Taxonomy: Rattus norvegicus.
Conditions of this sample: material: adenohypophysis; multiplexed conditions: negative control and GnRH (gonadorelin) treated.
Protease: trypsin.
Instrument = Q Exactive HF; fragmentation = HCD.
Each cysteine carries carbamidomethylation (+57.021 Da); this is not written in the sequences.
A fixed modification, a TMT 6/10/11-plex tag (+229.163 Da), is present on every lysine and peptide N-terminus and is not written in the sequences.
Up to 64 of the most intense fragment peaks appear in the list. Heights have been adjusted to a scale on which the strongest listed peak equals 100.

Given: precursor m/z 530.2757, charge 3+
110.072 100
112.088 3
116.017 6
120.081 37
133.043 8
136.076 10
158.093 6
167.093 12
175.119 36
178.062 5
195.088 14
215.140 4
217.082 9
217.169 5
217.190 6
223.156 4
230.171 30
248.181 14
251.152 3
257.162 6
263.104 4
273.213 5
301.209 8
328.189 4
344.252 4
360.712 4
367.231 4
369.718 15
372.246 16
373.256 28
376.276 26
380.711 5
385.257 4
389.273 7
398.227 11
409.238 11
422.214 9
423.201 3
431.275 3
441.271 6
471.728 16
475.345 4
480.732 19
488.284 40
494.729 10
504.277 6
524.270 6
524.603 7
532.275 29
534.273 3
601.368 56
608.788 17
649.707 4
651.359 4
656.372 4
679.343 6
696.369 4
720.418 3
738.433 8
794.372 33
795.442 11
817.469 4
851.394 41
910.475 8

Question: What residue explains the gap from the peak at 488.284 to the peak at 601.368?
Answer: A gap of 113.084 fits leucine or isoleucine (L/I), residue mass 113.084.

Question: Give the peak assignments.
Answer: 110.072 [imm H] | 601.368 [y5+] | 851.394 [b6+] | 488.284 [y4+] | 120.081 [imm F] | 175.119 [y1+] | 794.372 [b5+] | 230.171 [whole tag] | 532.275 [b3+] | 373.256 [y3+] | 608.788 [b9++] | 372.246 [b2+] | 369.718 [y6++] | 195.088 [int(GH)] | 167.093 [int(GH-CO)] | 795.442 [y7+] | 398.227 [y7++] | 494.729 [b7++] | 910.475 [y8+] | 738.433 [y6+] | 301.209 [b1+] | 133.043 [imm C(cam)] | 524.603 [precursor-NH3+++] | 524.270 [precursor-H2O+++] | 504.277 [a3+] | 158.093 [y1-NH3+] | 257.162 [y2-NH3+] | 679.343 [b4+] | 273.213 [a1+] | 223.156 [int(HL-CO)] | 328.189 [int(LDV)] | 360.712 [y6-H2O++] | 344.252 [a2+] | 263.104 [int(FD)] | 423.201 [int(DGHL)] | 112.088 [imm R-NH3] | 720.418 [y6-H2O+] | 251.152 [int(HL)]

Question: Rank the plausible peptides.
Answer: AACFDGHLDVVR (99%)

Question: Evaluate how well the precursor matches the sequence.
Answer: Theory gives m/z 530.2750; the error is then +1.4 ppm.

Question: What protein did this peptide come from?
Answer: Protein fem-1 homolog A (Fem1a, Q4V890), residues 122 to 133.